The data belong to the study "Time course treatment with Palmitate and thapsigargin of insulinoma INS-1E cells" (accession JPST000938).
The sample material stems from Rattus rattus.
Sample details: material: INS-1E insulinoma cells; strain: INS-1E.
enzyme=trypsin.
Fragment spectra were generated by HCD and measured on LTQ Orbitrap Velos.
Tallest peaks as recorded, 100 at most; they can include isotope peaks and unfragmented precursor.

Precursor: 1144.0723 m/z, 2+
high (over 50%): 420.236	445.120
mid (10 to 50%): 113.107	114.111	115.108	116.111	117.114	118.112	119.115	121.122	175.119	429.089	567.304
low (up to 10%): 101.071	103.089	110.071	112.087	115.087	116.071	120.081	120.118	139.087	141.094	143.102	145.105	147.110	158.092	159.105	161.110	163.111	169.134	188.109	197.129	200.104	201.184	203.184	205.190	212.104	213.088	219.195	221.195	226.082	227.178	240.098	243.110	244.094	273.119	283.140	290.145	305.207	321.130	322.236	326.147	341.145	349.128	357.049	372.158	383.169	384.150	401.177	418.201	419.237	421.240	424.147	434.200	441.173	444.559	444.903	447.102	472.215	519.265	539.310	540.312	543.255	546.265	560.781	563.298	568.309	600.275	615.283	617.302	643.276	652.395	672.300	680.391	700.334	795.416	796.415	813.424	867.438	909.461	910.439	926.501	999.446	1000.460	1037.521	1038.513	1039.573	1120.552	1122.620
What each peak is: 175.119 y1 | 290.145 y2 | 418.201 y3 | 546.265 y4 | 617.302 y5 | 420.236 b1 | 567.304 b2 | 680.391 b3 | 795.416 b4 | 909.461 b5 | 1037.521 b6 | 158.092 y1-NH3 | 273.119 y2-NH3 | 401.177 y3-NH3 | 600.275 y5-NH3 | 700.334 y6-CH4SO | 813.424 y7-CH4SO | 926.501 y8-CH4SO | 1120.552 b7-CH4SO | 539.310 a2 | 652.395 a3 | 101.071 Imm-Q | 112.087 Imm-R-NH3 | 305.207 intact tag | 113.107 tag reporter | 114.111 tag reporter | 115.108 tag reporter | 116.111 tag reporter | 117.114 tag reporter | 118.112 tag reporter | 119.115 tag reporter | 120.118 tag reporter | 121.122 tag reporter | 421.240 b1 M+1 | 540.312 a2 M+1 | 568.309 b2 M+1 | 796.415 b4 M+1 | 1038.513 b6 M+1
Interpretation: (+304.21)-DFIDNQM(+15.99)LLLM(+15.99)AQQDR, probability 0.99
Modified residues: an iTRAQ 8-plex tag on the N-terminus, oxidation on M7 and oxidation on M11
Monoisotopic mass: 2286.1291 Da
Error: +0.4 ppm
Bonds covered: 11 of 15
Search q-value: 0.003
Precursor neutral mass: 2286.130 Da
Residues whose order the peaks leave open: M7-M11